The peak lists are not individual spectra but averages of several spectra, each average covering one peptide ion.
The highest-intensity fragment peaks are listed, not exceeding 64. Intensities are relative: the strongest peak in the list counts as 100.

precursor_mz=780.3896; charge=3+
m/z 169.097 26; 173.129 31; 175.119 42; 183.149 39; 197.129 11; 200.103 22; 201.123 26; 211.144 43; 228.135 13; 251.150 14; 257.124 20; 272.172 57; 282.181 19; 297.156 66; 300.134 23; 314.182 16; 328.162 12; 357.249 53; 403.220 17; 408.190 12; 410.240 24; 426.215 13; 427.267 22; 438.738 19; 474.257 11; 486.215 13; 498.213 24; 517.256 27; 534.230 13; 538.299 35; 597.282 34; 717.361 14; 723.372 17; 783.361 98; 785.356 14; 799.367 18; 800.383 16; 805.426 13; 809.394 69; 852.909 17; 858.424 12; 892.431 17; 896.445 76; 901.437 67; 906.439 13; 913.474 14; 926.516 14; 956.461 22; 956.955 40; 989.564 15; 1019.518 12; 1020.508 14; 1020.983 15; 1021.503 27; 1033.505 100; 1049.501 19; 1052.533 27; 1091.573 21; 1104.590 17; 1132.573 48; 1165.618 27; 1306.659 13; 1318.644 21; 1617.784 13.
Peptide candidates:
  LPAQQPSPW(ox)WVHLWVC(cam)YR | 85%
  LPAQQPSP(ox)WWVHLWVC(cam)YR | 10%
Chemical formula: C112H155N29O25S; Matched intensity: 65%; Bond coverage: 14 of 17; From protein: Magnesium-transporting ATPase, P-type 1 (mgtA, P0ABB8); Location: 81-98; Species: Escherichia coli; Order taken from the database: L1-P2, P8-W9, C16-Y17
Assignments (first sequence): 169.097 is int(PA); 175.119 is y1; 183.149 is a2; 200.103 is int(AQ); 211.144 is b2; 251.150 is int(HL); 257.124 is int(QQ); 282.181 is b3; 297.156 is int(PAQ); 300.134 is int(PW(ox)); 328.162 is int(AQQ); 410.240 is b4; 486.215 is int(PW(ox)W); 498.213 is y3; 517.256 is y7++; 538.299 is b5; 597.282 is y4; 783.361 is y5; 809.394 is y11++; 852.909 is y12++; 892.431 is y13-H2O++; 896.445 is y6; 901.437 is y13++; 956.461 is y14-H2O++; 956.955 is y14-NH3++; 1020.983 is y15-NH3++; 1021.503 is b9; 1033.505 is y7; 1132.573 is y8; 1306.659 is b11; 1318.644 is y9; 1617.784 is y11

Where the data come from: Biological source: Escherichia coli. Fragmentation technique: HCD.